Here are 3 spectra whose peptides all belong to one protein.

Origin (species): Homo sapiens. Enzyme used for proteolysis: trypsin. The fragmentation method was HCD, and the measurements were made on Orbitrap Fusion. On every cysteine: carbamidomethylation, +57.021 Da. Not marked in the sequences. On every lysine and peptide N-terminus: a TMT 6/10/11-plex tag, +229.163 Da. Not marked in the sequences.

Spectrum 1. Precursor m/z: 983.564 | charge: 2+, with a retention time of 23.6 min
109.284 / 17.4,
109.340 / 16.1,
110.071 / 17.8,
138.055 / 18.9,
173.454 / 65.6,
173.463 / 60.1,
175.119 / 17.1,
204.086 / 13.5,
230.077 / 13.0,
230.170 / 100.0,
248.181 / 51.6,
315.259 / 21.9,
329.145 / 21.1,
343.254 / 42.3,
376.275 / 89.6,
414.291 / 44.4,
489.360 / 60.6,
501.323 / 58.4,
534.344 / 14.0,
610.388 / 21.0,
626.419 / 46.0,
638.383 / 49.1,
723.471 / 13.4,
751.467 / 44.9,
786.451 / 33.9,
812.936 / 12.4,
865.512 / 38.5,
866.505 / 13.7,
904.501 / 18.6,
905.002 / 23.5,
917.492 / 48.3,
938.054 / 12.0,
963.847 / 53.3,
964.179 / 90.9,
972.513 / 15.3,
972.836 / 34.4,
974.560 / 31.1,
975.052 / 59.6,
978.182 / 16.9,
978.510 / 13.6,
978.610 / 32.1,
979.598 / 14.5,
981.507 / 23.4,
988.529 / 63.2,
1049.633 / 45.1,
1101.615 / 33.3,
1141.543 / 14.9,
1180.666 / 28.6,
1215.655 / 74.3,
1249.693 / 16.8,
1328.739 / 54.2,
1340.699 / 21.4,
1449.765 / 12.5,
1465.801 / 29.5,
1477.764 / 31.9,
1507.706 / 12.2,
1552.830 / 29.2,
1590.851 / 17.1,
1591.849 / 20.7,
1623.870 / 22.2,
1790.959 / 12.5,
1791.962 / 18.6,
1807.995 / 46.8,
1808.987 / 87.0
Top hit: LASHLNLAMCHLK 99%
Ion assignments: 376.275 (y1+ +K); 489.360 (y2+ +L); 626.419 (y3+ +H); 786.451 (y4+ +C); 917.492 (y5+ +M); 988.529 (y6+ +A); 1101.615 (y7+ +L); 1215.655 (y8+ +N); 1328.739 (y9+ +L); 1465.801 (y10+ +H); 1552.830 (y11+ +S); 1623.870 (y12+ +A); 343.254 (b1+ +L); 414.291 (b2+ +A); 501.323 (b3+ +S); 638.383 (b4+ +H); 751.467 (b5+ +L); 865.512 (b6+ +N); 1049.633 (b8+ +LA); 1180.666 (b9+ +M); 1340.699 (b10+ +C); 1477.764 (b11+ +H); 1590.851 (b12+ +L); 315.259 (a1+); 610.388 (a4+); 723.471 (a5+); 1449.765 (a11+); 974.560 (precursor-H2O++); 975.052 (precursor-NH3++); 110.071 (imm. H); 230.170 (whole tag); 1591.849 (b12+ M+1)

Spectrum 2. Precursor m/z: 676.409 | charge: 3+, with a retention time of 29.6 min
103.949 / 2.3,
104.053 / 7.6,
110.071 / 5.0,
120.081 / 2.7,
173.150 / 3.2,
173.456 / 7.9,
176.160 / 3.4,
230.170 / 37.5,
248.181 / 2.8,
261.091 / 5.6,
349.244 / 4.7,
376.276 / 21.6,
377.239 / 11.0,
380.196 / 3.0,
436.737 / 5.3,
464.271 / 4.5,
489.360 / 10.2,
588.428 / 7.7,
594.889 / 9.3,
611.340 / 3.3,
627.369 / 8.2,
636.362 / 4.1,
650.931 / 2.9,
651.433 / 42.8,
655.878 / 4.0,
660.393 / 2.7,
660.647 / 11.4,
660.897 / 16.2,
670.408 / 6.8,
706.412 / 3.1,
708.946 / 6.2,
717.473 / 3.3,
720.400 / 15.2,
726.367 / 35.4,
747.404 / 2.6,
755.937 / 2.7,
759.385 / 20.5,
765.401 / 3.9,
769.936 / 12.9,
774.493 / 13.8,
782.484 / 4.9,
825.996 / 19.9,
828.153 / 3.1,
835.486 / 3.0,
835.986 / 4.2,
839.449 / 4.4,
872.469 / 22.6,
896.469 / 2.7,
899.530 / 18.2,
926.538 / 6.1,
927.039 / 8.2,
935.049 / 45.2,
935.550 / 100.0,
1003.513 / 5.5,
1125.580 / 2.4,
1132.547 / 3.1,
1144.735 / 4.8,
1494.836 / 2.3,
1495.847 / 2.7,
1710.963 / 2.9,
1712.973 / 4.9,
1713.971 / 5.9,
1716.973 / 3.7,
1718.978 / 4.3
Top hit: FSFDLGKGEVIK 99%
Ion assignments: 376.276 (y1+ +K); 489.360 (y2+ +I); 588.428 (y3+ +V); 717.473 (y4+ +E); 774.493 (y5+ +G); 594.889 (y7++ +GK); 651.433 (y8++ +L); 708.946 (y9++ +D); 782.484 (y10++ +F); 825.996 (y11++ +S); 377.239 (b1+ +F); 464.271 (b2+ +S); 611.340 (b3+ +F); 726.367 (b4+ +D); 839.449 (b5+ +L); 896.469 (b6+ +G); 627.369 (b7++ +K); 655.878 (b8++ +G); 720.400 (b9++ +E); 769.936 (b10++ +V); 349.244 (a1+); 670.408 (precursor-H2O+++); 120.081 (imm. F); 230.170 (whole tag)

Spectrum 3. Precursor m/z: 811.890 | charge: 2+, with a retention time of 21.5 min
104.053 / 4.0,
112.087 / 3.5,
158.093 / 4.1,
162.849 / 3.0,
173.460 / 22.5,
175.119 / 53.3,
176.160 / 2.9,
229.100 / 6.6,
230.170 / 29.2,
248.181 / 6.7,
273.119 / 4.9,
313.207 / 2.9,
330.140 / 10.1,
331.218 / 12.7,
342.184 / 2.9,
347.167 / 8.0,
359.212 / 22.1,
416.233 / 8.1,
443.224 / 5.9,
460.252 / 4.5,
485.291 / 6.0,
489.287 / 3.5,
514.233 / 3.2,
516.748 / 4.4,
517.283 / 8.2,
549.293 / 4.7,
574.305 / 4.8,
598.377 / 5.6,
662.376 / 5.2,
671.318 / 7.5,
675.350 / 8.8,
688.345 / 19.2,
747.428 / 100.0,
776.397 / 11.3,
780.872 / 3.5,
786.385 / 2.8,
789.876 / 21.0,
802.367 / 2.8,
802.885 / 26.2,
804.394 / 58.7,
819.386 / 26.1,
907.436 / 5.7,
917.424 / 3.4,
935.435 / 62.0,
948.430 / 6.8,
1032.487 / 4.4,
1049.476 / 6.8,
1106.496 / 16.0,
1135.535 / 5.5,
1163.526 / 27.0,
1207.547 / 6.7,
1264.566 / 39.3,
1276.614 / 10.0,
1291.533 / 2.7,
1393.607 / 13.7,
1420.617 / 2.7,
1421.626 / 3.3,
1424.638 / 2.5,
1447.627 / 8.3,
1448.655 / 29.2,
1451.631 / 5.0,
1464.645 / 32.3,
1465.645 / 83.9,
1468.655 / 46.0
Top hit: EGTGTEMPMIGDR 99%
Ion assignments: 175.119 (y1+ +R); 347.167 (y3+ +GD); 460.252 (y4+ +I); 688.345 (y6+ +PM); 819.386 (y7+ +M); 948.430 (y8+ +E); 1049.476 (y9+ +T); 1106.496 (y10+ +G); 1207.547 (y11+ +T); 1264.566 (y12+ +G); 359.212 (b1+ +E); 416.233 (b2+ +G); 517.283 (b3+ +T); 574.305 (b4+ +G); 675.350 (b5+ +T); 804.394 (b6+ +E); 935.435 (b7+ +M); 1032.487 (b8+ +P); 1163.526 (b9+ +M); 1276.614 (b10+ +I); 1448.655 (b12+ +GD); 158.093 (y1-NH3+); 273.119 (y2-NH3+); 330.140 (y3-NH3+); 443.224 (y4-NH3+); 671.318 (y6-NH3+); 786.385 (b6-H2O+); 917.424 (b7-H2O+); 331.218 (a1+); 489.287 (a3+); 776.397 (a6+); 907.436 (a7+); 1135.535 (a9+); 802.885 (precursor-H2O++); 229.100 (MP internal); 342.184 (PMI internal); 514.233 (PMIGD internal); 104.053 (imm. M); 112.087 (imm. R-NH3); 230.170 (whole tag)

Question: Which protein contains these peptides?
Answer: Peptidyl-prolyl cis-trans isomerase FKBP4 (FKBP4, Q02790).

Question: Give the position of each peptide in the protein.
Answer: EGTGTEMPMIGDR (40-52), FSFDLGKGEVIK (77-88), LASHLNLAMCHLK (319-331).

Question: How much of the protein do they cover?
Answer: 38 of its 459 residues (8%).